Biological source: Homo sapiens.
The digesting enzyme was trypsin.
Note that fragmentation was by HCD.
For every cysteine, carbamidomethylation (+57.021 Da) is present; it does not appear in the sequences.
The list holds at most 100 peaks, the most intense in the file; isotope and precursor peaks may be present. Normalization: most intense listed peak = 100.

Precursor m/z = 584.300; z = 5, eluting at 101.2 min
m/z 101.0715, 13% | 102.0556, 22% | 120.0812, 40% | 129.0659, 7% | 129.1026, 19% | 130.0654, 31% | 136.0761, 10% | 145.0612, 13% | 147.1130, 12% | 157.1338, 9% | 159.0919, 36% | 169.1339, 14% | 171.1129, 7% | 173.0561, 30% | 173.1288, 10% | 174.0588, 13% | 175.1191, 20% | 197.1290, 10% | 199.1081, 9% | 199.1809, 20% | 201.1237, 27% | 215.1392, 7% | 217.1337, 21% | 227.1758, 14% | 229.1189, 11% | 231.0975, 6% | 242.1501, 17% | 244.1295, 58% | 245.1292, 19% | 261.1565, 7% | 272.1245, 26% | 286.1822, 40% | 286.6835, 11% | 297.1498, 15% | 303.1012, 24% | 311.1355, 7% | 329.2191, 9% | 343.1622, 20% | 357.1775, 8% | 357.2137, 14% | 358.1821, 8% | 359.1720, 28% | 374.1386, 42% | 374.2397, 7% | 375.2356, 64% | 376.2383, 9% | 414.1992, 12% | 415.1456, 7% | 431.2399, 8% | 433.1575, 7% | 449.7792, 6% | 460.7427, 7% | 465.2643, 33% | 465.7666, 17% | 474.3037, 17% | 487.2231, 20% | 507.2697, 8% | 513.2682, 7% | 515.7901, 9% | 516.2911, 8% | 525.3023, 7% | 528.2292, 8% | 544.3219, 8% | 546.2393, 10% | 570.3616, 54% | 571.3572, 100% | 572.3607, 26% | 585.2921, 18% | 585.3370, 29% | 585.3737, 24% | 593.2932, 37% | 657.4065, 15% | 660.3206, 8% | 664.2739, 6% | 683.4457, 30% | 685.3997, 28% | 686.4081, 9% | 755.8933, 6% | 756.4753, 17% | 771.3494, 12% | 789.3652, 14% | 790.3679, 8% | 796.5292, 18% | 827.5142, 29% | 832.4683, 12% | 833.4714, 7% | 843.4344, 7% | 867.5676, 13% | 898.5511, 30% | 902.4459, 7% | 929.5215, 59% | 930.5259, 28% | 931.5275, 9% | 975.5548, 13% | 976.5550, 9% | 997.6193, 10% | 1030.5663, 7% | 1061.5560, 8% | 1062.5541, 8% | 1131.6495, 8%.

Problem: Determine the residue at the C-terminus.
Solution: R (arginine).

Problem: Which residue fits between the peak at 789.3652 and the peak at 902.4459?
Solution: The gap comes to 113.0807. The residue that fits is leucine or isoleucine (L/I), residue mass 113.0841.

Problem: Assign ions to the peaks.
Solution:
mz,ion
571.3572,y5
375.2356,y3
929.5215,y8
244.1295,b3
286.1822,y5^2
120.0812,F immonium
159.0919,W immonium
465.2643,y8^2
930.5259,y8 isotope
359.1720,internal-PFN
685.3997,y6
572.3607,y5 isotope
102.0556,E immonium
175.1191,y1
474.3037,y4
465.7666,y8^2 isotope
357.2137,b4
789.3652,b8
101.0715,Q immonium
145.0612,b2
771.3494,b8-H2O
832.4683,y7
286.6835,y5^2 isotope
329.2191,a4
376.2383,y3 isotope
931.5275,y8 2nd isotope
515.7901,y9^2
686.4081,y6 isotope
660.3206,b7
507.2697,y9-NH3^2
516.2911,y9^2 isotope
790.3679,b8 isotope
902.4459,b9
833.4714,y7 isotope
433.1575,internal-SDTE
1030.5663,y9

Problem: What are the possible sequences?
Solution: SGVISDTELQQALSNGTWTPFNPVTVR 0.99

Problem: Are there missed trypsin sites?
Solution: There are none.